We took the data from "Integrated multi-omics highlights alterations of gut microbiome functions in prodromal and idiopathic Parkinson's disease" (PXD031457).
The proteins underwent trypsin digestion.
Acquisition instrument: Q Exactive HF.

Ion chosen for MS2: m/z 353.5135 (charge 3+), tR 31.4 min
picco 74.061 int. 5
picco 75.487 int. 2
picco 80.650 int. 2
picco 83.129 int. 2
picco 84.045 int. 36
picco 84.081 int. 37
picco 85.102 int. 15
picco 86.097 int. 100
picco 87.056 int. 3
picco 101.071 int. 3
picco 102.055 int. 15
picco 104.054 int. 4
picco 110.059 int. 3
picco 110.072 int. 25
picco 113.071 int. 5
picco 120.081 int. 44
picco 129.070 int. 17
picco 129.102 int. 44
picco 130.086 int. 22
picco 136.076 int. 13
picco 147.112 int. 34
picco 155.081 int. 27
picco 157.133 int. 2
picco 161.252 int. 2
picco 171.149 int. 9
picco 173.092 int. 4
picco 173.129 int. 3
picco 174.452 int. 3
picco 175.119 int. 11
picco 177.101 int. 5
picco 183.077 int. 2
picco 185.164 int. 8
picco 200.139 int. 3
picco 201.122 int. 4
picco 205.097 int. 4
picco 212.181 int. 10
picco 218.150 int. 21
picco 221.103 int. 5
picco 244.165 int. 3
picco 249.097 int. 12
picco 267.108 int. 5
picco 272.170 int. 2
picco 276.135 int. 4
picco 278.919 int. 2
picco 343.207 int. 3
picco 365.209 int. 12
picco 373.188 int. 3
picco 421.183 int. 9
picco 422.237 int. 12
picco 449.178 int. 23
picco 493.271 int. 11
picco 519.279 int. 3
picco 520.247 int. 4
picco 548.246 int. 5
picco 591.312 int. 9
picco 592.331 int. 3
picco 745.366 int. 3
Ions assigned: 147.112 is y1+ +K, 74.061 is y1++, 218.150 is y2+ +A, 365.209 is y3+ +F, 422.237 is y4+ +G, 493.271 is y5+ +A, 592.331 is y6+ +V, 421.183 is b8++, 129.102 is y1-H2O+, 130.086 is y1-NH3+, 200.139 is y2-H2O+, 201.122 is y2-NH3+, 183.077 is b2-H2O+, 449.178 is b4-H2O+, 548.246 is b5-H2O+, 102.055 is a1+, 173.092 is a2+, 276.135 is internal AGF, 84.045 is E-H2O immonium, 84.081 is K-NH3 immonium, 110.072 is H immonium, 120.081 is F immonium
Proposed sequence: EAEHVAGFAK
Confidence in the match: 99%
PTMs: none
Elemental formula: C47H71N13O15
Explained intensity: 55%
Backbone bonds with an ion: 6 of 9
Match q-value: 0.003